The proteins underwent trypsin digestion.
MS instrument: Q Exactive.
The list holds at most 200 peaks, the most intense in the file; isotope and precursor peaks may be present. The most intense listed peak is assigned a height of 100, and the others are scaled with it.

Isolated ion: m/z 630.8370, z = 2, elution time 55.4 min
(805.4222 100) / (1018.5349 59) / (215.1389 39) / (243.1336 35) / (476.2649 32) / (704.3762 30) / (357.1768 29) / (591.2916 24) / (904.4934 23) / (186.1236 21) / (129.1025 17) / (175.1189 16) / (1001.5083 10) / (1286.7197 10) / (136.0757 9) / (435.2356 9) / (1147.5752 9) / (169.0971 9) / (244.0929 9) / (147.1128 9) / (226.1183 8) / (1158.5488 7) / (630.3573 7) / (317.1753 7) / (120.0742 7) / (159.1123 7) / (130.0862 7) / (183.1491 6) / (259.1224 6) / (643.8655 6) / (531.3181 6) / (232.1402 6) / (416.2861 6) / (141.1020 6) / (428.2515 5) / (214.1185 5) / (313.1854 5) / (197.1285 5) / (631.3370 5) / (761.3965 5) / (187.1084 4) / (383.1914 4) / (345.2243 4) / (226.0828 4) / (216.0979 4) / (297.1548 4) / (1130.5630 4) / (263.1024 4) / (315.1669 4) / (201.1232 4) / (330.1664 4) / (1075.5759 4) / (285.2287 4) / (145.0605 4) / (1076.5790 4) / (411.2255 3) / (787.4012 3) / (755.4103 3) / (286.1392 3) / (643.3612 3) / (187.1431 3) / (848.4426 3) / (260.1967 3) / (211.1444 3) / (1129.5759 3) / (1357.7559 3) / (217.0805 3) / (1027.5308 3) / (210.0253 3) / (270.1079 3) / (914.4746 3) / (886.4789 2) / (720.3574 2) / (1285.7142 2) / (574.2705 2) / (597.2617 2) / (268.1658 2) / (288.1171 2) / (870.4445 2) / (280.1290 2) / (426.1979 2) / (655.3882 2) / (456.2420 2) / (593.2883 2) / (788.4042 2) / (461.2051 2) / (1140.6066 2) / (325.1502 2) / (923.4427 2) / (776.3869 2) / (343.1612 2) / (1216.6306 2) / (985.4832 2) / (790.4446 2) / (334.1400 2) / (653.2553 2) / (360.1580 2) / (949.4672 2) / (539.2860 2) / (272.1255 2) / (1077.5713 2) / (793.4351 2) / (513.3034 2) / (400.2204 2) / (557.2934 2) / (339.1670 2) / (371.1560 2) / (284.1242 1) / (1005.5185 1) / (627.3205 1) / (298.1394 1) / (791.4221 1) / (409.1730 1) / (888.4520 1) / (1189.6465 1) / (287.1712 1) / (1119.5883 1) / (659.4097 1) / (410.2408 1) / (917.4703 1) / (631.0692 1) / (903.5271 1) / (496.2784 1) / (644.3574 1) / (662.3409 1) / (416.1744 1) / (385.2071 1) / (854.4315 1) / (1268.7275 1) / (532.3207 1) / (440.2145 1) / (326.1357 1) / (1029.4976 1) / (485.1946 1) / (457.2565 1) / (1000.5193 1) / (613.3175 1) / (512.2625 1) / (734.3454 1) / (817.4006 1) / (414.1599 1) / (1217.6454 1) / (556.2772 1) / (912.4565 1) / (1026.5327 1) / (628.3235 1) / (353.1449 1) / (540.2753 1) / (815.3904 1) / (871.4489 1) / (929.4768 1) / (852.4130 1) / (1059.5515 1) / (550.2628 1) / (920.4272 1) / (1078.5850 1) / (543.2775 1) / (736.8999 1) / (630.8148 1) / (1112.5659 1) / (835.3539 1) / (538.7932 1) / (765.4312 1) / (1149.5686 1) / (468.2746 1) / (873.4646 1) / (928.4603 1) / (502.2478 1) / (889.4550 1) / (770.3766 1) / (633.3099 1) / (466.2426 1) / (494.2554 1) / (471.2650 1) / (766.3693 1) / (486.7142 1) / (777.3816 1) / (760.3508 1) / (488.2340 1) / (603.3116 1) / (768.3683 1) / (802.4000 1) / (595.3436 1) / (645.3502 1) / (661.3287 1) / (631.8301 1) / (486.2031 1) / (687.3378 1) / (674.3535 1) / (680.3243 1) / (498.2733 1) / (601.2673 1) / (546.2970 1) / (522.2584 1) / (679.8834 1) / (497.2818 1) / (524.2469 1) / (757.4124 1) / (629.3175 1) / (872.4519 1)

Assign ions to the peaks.
y1 +R: 175.1189
y2 +G: 232.1402
y3 +L: 345.2243
y4 +M: 476.2649
y5 +N[Deamidated]: 591.2916
y6 +L: 704.3762
y7 +T: 805.4222
y8 +V: 904.4934
y9 +N: 1018.5349
y10 +E: 1147.5752
b2 +LE: 243.1336
b3 +N: 357.1768
b4 +V: 456.2420
b5 +T: 557.2934
y5-NH3: 574.2705
y8-H2O: 886.4789
y9-H2O: 1000.5193
y9-NH3: 1001.5083
y10-H2O: 1129.5759
b3-H2O: 339.1670
b5-H2O: 539.2860
a2: 215.1389
a4: 428.2515
internal NV-CO: 186.1236
internal VT: 201.1232
internal NV: 214.1185
internal EN-CO: 216.0979
internal EN-H2O: 226.0828
internal EN: 244.0929
internal NVT-H2O: 297.1548
internal NVT: 315.1669
internal ENV-H2O: 325.1502
internal TLN[Deamidated]: 330.1664
internal ENV: 343.1612
internal LN[Deamidated]M: 360.1580
internal TLN[Deamidated]M: 461.2051

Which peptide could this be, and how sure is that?
LENVTLN[Deamidated]MLGR [99%]

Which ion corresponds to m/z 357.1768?
m/z 357.1768 represents b3, namely the first 3 residues (LEN), charge 1+.

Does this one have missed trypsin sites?
Missed cleavages: none.